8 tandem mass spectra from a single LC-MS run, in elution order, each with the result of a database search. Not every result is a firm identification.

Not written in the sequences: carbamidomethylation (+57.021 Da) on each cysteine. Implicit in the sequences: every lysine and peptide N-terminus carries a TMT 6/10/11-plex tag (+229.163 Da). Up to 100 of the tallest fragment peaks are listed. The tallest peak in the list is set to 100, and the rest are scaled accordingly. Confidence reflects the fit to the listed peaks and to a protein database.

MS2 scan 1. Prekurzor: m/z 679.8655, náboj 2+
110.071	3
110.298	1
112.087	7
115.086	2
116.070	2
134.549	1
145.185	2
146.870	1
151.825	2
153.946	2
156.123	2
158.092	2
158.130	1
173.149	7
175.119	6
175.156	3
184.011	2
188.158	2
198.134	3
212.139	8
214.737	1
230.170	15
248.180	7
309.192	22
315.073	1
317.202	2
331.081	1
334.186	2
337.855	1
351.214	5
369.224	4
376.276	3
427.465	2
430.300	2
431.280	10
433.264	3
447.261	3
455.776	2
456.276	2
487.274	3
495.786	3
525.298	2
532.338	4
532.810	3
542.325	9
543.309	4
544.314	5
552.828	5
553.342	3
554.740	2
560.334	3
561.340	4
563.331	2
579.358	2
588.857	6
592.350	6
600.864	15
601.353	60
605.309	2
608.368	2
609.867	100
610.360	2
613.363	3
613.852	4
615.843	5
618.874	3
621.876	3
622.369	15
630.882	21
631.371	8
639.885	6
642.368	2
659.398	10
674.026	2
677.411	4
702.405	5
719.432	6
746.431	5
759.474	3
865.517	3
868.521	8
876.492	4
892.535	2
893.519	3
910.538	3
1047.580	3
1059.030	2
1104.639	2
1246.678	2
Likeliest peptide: SS[Phospho]RPPRPPR
Confidence: very likely, 85%
Alternatives: S[Phospho]SRPPRPPR, long shot, 5%
The fragments leave the site open.
Calculated mass: 1357.7183 Da | Precursor error: -1.3 ppm | Source protein: Stabilizer of axonemal microtubules 3 (SAXO3, A0A1B0GTJ6)
Peak annotations (top candidate): 112.087 (imm. R-17) | 158.092 (y1-17) | 175.119 (y1) | 230.170 (cleaved tag) | 317.202 (b1) | 351.214 (y3-18) | 369.224 (y3) | 542.325 (b3-98) | 630.882 (prec-98^2) | 702.405 (y6-17) | 719.432 (y6) | 892.535 (b6-98)

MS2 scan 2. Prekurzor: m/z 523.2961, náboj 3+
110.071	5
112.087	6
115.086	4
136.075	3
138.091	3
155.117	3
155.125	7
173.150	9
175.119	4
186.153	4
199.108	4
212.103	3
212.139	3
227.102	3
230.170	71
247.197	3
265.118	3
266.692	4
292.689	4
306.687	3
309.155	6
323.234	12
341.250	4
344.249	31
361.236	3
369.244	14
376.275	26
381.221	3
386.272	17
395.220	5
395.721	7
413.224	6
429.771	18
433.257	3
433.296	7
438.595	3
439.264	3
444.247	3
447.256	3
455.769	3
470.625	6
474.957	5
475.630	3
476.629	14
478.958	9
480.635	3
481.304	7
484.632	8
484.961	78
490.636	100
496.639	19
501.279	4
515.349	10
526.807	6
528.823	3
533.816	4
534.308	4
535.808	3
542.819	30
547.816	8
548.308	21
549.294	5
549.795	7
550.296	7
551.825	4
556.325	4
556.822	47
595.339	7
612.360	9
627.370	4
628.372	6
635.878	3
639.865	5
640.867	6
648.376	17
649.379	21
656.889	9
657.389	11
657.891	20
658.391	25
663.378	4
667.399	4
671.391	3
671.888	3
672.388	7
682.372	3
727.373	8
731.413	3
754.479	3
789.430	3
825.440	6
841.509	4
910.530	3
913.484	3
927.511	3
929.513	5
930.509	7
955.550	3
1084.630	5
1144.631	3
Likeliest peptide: RPESGS[Phospho]IRK
Confidence: likely, 80%
Alternatives: RPES[Phospho]GSIRK, long shot, 15%
The fragments leave the site open.
Source protein: SLIT-ROBO Rho GTPase-activating protein 2 (SRGAP2, O75044)
Peak annotations (top candidate): 112.087 (imm. R-17) | 230.170 (cleaved tag) | 266.692 (y2^2) | 306.687 (b3^2) | 323.234 (y3^2) | 376.275 (y1) | 386.272 (b1) | 413.224 (b6-98^2) | 429.771 (y6-98^2) | 490.636 (prec-98^3) | 515.349 (y2-17) | 542.819 (y8-98^2) | 547.816 (b8-98^2) | 595.339 (b3-17) | 612.360 (b3) | 682.372 (b4-17) | 825.440 (b6-98) | 1084.630 (y8-98)

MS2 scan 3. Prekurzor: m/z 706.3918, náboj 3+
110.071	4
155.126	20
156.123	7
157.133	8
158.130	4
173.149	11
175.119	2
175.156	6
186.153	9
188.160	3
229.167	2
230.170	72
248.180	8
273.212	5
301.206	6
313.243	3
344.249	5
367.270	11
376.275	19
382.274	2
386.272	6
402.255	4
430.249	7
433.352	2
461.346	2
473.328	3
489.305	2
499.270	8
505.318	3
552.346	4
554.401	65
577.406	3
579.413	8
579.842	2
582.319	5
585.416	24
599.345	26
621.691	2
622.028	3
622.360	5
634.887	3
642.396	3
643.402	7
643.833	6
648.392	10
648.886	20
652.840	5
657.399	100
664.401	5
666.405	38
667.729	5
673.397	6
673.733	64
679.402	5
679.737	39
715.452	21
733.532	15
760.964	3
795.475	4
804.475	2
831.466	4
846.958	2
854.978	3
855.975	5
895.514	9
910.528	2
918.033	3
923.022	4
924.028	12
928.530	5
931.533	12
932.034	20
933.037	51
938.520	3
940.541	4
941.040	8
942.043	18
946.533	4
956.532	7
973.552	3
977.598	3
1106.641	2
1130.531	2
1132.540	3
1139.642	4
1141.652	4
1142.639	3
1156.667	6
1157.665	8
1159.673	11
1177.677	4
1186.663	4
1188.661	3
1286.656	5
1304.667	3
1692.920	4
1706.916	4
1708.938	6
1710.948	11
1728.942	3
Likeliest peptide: AES[Phospho]GKEEDKK
Confidence: near certain, 99%
Calculated mass: 2116.1588 Da | Precursor error: -2.5 ppm | Source protein: Translocation protein SEC62 (SEC62, Q99442)
Peak annotations: 230.170 (cleaved tag) | 273.212 (a1) | 301.206 (b1) | 367.270 (y2^2) | 376.275 (y1) | 402.255 (a2) | 430.249 (b2) | 489.305 (y4^2) | 499.270 (b3-98) | 643.833 (b8-98^2) | 673.733 (prec-98^3) | 733.532 (y2) | 760.964 (y7^2) | 795.475 (y8-98^2) | 977.598 (y4) | 1106.641 (y5) | 1286.656 (b8-98)

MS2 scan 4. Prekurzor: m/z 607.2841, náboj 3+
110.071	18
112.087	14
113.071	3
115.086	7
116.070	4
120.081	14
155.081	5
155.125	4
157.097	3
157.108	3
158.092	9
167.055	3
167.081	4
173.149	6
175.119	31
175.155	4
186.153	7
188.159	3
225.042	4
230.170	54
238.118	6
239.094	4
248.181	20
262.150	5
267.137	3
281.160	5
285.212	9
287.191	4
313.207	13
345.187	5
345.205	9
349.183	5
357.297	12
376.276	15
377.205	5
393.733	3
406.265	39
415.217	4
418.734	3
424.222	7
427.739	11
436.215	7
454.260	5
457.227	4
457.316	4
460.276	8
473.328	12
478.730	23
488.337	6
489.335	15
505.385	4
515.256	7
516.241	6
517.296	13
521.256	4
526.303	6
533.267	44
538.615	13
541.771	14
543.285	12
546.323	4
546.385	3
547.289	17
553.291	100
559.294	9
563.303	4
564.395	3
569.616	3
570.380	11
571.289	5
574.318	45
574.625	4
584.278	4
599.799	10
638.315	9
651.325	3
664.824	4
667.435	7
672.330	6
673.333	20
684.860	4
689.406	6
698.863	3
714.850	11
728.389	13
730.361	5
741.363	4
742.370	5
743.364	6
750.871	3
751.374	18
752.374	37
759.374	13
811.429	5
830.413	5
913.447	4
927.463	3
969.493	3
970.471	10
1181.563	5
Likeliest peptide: M[Oxidation]FGGPGT[Phospho]ASRPSSSR
Confidence: near certain, 98%
Calculated mass: 1818.8287 Da | Precursor error: +1.0 ppm | Source protein: Vimentin (VIM, P08670)
Peak annotations: 112.087 (imm. R-17) | 120.081 (imm. F) | 157.108 (y1-18) | 158.092 (y1-17) | 175.119 (y1) | 230.170 (cleaved tag) | 262.150 (y2) | 267.137 (y5^2) | 345.187 (y6^2) | 349.183 (y3) | 377.205 (b1) | 415.217 (y8-18^2) | 424.222 (y8^2) | 436.215 (y4) | 460.276 (b2-64) | 515.256 (y5-18) | 516.241 (y5-17) | 517.296 (b3-64) | 533.267 (y5) | 571.289 (y12-98^2) | 574.318 (b4-64) | 574.625 (prec-98^3) | 599.799 (y13-98^2) | 638.315 (b4) | 673.333 (y14-98^2) | 728.389 (b6-64) | 759.374 (y7-17) | 830.413 (y8-17)

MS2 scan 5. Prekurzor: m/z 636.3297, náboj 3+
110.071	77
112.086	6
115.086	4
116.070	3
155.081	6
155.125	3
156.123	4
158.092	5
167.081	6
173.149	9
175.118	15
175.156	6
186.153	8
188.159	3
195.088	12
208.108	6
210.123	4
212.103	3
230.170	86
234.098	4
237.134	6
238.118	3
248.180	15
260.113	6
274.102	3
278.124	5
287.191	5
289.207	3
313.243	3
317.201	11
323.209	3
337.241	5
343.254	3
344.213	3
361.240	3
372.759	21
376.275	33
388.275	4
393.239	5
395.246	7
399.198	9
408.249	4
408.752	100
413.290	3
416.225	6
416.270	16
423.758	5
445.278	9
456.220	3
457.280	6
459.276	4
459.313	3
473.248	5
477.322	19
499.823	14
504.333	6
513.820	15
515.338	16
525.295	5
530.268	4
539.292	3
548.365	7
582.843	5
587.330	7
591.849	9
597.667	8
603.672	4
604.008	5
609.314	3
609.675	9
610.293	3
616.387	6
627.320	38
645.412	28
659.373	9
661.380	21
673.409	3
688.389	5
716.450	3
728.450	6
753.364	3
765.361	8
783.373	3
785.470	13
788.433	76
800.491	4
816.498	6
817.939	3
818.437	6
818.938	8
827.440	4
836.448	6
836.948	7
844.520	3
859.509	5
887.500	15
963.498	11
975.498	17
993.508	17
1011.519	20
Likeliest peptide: GGKDPLSS[Phospho]PGGPGSR
Confidence: very likely, 85%
Alternatives: GGKDPLS[Phospho]SPGGPGSR, long shot, 10%
The fragments leave the site open.
Calculated mass: 1905.9715 Da | Precursor error: -2.2 ppm | Source protein: Echinoderm microtubule-associated protein-like 3 (EML3, Q32P44)
Peak annotations (top candidate): 112.086 (imm. R-17) | 158.092 (y1-17) | 175.118 (y1) | 212.103 (internal-PGG) | 230.170 (cleaved tag) | 287.191 (b1) | 344.213 (b2) | 399.198 (y4-17) | 408.752 (b4^2) | 416.225 (y4) | 456.220 (y5-17) | 457.280 (b5^2) | 473.248 (y5) | 513.820 (b6^2) | 530.268 (y6) | 591.849 (b8-98^2) | 603.672 (prec-98^3) | 604.008 (prec-98^3 M+1) | 609.314 (y7-18) | 610.293 (y7-17) | 627.320 (y7) | 783.373 (y9-98) | 816.498 (b4) | 817.939 (b14-98^2) | 818.437 (b14-98^2 M+1) | 818.938 (b14-98^2 M+2) | 993.508 (y11-98)

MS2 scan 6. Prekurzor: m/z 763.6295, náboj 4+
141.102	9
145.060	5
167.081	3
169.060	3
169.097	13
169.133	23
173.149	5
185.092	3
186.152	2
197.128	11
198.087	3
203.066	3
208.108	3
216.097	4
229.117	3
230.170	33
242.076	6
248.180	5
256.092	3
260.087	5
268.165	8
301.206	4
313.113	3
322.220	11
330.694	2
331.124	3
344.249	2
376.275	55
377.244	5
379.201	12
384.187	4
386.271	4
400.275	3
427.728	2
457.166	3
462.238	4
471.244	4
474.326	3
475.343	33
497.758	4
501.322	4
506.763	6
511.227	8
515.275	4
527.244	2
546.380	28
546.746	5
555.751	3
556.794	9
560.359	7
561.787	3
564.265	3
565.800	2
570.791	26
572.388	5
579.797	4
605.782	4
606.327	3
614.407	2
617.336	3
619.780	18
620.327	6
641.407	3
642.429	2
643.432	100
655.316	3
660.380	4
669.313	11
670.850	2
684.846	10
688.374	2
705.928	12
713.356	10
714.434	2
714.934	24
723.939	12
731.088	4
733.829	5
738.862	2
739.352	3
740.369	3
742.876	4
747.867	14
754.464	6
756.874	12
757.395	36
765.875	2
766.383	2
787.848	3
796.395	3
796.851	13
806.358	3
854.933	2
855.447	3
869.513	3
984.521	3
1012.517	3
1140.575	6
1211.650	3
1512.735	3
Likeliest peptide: RACAS[Phospho]PSAQVEGSPVAGSDGSQPAVK
Confidence: near certain, 99%
Calculated mass: 3050.4898 Da | Precursor error: -0.3 ppm | Source protein: Leucine-rich repeat and WD repeat-containing protein 1 (LRWD1, Q9UFC0)
Peak annotations: 141.102 (internal-PA-28) | 145.060 (internal-GS) | 167.081 (internal-PS-18) | 169.097 (internal-PA) | 169.133 (internal-PV-28) | 185.092 (internal-PS) | 197.128 (internal-PV) | 198.087 (internal-SQ-18) | 203.066 (internal-SD) | 216.097 (internal-SQ) | 229.117 (internal-VE) | 230.170 (cleaved tag) | 242.076 (internal-GSD-18) | 260.087 (internal-GSD) | 268.165 (internal-PVA) | 322.220 (y4^2) | 331.124 (internal-AGSD) | 376.275 (y1) | 379.201 (b5-98^2) | 384.187 (internal-PSAQ) | 386.271 (b1) | 427.728 (b6-98^2) | 471.244 (b7-98^2) | 475.343 (y2) | 506.763 (b8-98^2) | 511.227 (b7-18^2) | 527.244 (internal-PVAGSD) | 546.380 (y3) | 546.746 (b8-18^2) | 555.751 (b8^2) | 570.791 (b9-98^2) | 617.336 (b3) | 619.780 (b9^2) | 620.327 (b10-98^2) | 643.432 (y4) | 660.380 (a4) | 669.313 (b10^2) | 684.846 (b11-98^2) | 688.374 (b4) | 713.356 (b12-98^2) | 733.829 (b11^2) | 754.464 (y5-17) | 756.874 (b13-98^2) | 757.395 (b5-98) | 796.851 (b13-18^2) | 854.933 (b15-98^2) | 1012.517 (b8-98) | 1140.575 (b9-98) | 1512.735 (b13-98)

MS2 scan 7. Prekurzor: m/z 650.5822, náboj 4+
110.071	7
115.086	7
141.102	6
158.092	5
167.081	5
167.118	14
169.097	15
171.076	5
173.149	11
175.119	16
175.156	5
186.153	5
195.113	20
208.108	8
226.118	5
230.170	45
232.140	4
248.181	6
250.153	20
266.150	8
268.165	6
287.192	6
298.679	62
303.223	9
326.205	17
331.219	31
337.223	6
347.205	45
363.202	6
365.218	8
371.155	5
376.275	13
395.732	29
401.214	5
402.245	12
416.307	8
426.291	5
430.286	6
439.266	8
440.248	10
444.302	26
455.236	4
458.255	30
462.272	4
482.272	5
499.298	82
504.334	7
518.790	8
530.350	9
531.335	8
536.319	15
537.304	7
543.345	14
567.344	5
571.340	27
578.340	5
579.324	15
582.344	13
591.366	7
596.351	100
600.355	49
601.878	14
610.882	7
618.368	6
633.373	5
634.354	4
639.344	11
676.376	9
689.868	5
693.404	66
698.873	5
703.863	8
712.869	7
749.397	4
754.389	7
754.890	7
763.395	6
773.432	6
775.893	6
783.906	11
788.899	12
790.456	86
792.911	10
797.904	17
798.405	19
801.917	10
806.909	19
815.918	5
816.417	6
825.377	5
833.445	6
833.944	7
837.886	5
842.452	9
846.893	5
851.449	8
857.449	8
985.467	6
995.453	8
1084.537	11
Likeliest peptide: TLSS[Phospho]PSNRPSGETSVPPPPAVGR
Confidence: toss-up, 50%
Alternatives: TLSSPS[Phospho]NRPSGETSVPPPPAVGR, long shot, 25%; TLSSPSNRPS[Phospho]GETSVPPPPAVGR, long shot, 15%
The fragments leave the site open.
Source protein: Ataxin-2-like protein (ATXN2L, Q8WWM7)
Peak annotations (top candidate): 141.102 (internal-PA-28) | 158.092 (y1-17) | 167.118 (internal-PP-28) | 169.097 (internal-PA) | 175.119 (y1) | 195.113 (internal-PP) | 230.170 (cleaved tag) | 232.140 (y2) | 250.153 (y5^2) | 266.150 (internal-PPA) | 268.165 (internal-PAV) | 298.679 (y6^2) | 303.223 (a1) | 331.219 (b1) | 347.205 (y7^2) | 363.202 (internal-PPPA) | 365.218 (internal-PPAV) | 371.155 (internal-PSGE) | 395.732 (y8^2) | 402.245 (y4) | 416.307 (a2) | 426.291 (b2-18) | 444.302 (b2) | 455.236 (internal-PSNR) | 462.272 (internal-PPPAV) | 482.272 (y5-17) | 499.298 (y5) | 531.335 (b3) | 579.324 (y6-17) | 596.351 (y6) | 600.355 (b4-98) | 676.376 (y7-17) | 693.404 (y7) | 712.869 (b12-98^2) | 763.395 (b13-98^2) | 773.432 (y8-17) | 790.456 (y8) | 806.909 (b14-98^2) | 846.893 (b14-18^2)

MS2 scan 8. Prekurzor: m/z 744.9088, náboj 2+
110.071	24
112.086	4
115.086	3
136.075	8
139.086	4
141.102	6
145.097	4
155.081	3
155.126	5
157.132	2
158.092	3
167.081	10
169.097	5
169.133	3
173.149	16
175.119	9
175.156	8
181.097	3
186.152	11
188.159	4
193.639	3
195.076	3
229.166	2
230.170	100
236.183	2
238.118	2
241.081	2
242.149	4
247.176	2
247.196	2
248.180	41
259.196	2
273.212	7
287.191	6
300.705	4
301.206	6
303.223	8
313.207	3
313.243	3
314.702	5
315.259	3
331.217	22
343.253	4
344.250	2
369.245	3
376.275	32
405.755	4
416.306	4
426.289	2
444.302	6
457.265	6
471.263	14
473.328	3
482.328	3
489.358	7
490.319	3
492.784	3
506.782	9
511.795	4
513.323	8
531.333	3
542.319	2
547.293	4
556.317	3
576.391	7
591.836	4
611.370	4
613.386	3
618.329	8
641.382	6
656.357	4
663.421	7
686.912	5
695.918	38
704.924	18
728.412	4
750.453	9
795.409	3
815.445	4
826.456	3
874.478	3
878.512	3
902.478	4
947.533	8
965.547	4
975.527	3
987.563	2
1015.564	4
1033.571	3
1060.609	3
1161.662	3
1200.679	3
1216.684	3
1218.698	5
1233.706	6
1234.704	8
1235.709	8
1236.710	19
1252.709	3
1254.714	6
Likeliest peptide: TIS[Phospho]QSSSLK
Confidence: near certain, 98%
Calculated mass: 1487.8002 Da | Precursor error: +1.9 ppm | Source protein: AF4/FMR2 family member 4 (AFF4, Q9UHB7)
Peak annotations: 230.170 (cleaved tag) | 303.223 (a1) | 331.217 (b1) | 376.275 (y1) | 416.306 (a2) | 426.289 (b2-18) | 444.302 (b2) | 489.358 (y2) | 513.323 (b3-98) | 576.391 (y3) | 641.382 (b4-98) | 663.421 (y4) | 695.918 (prec-98^2) | 728.412 (b5-98) | 750.453 (y5) | 815.445 (b6-98) | 878.512 (y6) | 902.478 (b7-98) | 947.533 (y7-98) | 1015.564 (b8-98) | 1060.609 (y8-98)

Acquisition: The material is from Homo sapiens. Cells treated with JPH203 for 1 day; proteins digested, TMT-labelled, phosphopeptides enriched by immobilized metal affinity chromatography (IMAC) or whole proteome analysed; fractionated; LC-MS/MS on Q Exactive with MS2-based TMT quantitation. Sample details: strain: HuCCT1; material: biliary tract cancer cells; extract: IMAC phosphopeptide enrichment. The protein sample was treated with trypsin for digestion. Acquired on Q Exactive.